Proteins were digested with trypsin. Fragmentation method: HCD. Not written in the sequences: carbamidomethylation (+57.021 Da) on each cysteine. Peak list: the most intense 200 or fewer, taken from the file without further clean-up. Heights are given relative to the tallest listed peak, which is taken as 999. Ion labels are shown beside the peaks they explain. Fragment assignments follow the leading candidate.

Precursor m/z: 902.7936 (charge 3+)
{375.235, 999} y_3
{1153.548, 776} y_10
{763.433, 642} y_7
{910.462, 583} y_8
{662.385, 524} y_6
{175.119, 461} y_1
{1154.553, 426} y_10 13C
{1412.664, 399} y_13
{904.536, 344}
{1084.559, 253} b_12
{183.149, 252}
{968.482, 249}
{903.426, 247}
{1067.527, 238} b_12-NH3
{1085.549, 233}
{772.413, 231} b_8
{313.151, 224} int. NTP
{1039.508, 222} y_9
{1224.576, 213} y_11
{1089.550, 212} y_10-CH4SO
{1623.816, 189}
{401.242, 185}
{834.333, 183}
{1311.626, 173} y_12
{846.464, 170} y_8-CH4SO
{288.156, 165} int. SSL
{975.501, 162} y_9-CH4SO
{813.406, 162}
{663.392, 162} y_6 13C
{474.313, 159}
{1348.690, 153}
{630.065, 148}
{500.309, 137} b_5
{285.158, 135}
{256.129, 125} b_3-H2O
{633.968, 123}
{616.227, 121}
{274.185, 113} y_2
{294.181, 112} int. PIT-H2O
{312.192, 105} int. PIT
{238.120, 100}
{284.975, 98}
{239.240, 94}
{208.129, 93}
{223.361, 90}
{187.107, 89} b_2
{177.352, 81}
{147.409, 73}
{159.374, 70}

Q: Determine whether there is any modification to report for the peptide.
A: Modified: yes (oxidation on M20).

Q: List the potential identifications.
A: VSSLLGNTPSGAPITSANEM[Oxidation]TSTVTVR
How sure: almost certain, 99%

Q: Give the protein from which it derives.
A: Pilus assembly protein (B9G79_17715, A0A1Z3NCW1, Bdellovibrio bacteriovorus), residues 411 to 437.

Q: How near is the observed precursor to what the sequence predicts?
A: The mass error is +1.8 ppm, as the calculated m/z is 902.7920.